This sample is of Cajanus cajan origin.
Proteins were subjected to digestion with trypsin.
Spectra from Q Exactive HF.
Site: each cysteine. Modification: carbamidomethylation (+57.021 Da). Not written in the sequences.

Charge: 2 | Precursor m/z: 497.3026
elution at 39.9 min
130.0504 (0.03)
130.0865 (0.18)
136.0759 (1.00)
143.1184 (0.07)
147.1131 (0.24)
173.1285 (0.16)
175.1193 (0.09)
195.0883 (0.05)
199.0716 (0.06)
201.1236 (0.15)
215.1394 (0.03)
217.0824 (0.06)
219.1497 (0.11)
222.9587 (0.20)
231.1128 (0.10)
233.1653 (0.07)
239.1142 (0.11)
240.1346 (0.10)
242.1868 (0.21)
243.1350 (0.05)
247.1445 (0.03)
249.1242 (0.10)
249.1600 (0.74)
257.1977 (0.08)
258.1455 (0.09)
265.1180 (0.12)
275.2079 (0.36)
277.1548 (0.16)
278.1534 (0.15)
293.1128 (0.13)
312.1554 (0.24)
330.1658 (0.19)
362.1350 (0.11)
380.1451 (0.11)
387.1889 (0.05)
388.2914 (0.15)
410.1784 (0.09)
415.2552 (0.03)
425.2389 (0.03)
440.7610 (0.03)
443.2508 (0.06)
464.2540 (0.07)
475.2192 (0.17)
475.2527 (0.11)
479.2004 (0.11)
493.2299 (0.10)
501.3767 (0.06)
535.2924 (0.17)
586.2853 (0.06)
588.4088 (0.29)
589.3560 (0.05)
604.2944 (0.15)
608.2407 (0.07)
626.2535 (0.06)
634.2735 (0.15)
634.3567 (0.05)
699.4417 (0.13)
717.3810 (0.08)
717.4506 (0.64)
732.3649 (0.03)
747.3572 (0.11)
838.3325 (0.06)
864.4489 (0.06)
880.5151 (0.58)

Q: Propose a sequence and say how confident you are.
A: IYESIIKK
Reliability: 0.99

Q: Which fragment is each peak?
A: y1 +K (147.1131), y2 +K (275.2079), y3 +I (388.2914), y4 +I (501.3767), y5 +S (588.4088), y6 +E (717.4506), y7 +Y (880.5151), y7++ (440.7610), b2 +IY (277.1548), b4 +ES (493.2299), y1-NH3 (130.0865), y2-H2O (257.1977), y6-H2O (699.4417), b4-H2O (475.2192), a2 (249.1600), int. SI-CO (173.1285), int. ES-H2O (199.0716), int. SI (201.1236), int. ES (217.0824), int. IK (242.1868), int. YE-CO (265.1180), int. YE (293.1128), int. ESI-H2O (312.1554), int. ESI (330.1658), int. YES-H2O (362.1350), int. YES (380.1451), int. ESII (443.2508), imm(Y) (136.0759)

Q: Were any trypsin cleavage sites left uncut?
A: Cleavage was missed after K7, for a total of 1.